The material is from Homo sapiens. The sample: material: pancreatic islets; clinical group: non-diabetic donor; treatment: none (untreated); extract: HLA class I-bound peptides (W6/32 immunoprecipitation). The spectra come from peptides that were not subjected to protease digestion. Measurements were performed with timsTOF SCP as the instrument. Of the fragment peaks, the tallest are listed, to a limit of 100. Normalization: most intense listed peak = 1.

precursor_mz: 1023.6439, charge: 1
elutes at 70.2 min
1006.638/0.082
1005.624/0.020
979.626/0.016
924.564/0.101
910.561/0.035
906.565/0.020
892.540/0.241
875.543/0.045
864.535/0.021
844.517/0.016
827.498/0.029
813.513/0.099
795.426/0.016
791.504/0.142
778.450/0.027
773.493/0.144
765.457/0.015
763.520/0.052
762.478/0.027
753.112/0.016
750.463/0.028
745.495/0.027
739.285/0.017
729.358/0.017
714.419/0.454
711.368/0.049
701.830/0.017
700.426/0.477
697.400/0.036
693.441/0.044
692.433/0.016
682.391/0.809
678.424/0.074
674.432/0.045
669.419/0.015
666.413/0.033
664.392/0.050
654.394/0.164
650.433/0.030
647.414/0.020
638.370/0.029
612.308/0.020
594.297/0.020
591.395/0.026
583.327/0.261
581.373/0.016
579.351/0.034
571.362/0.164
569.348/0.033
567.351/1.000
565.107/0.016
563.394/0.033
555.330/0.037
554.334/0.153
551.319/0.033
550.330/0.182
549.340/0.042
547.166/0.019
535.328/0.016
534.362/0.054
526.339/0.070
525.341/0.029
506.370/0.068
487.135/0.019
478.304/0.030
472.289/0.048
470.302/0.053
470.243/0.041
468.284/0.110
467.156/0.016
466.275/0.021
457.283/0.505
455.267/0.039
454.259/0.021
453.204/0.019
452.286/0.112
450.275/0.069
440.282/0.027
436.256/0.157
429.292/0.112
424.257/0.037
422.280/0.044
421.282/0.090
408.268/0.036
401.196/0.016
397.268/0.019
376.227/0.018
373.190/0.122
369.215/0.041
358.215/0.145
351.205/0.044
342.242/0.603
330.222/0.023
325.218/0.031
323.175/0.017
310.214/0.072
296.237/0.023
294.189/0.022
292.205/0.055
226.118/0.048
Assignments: {"y3": 342.242, "y4": 470.302, "y5": 567.351, "y6": 714.419, "y7": 827.498, "y8": 924.564, "b3": 310.214, "b4": 457.283, "b5": 554.334, "b6": 682.391, "b8": 892.540, "y4-H2O": 452.286, "y5-NH3": 550.330, "y6-NH3": 697.400, "b6-H2O": 664.392, "a4": 429.292, "a5": 526.339, "a6": 654.394, "a8": 864.535, "precursor-H2O": 1005.624, "internal PQ": 226.118, "internal PQP": 323.175, "internal PIF": 358.215, "internal FPQ": 373.190, "internal PQPL": 436.256, "internal PIFP": 455.267, "internal FPQP": 470.243, "internal PIFPQ": 583.327, "b5 isotope": 555.330}
Rank 1: VPIFPQPLI
Est. probability: 0.99
Modifications: none | Chemical formula: C52H82N10O11 | Precursor mass error: +19.7 ppm | Cleavages seen: 7 of 8 | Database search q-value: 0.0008 | Precursor neutral mass: 1022.637 Da
Probably co-isolated: IPLPLGTVTI, charge 1, m/z 1023.66; its peaks: b4 421.282, b5 534.362, b6 591.395, b7 692.433, y7 700.426, b8 791.504, y8 813.513, y9 910.561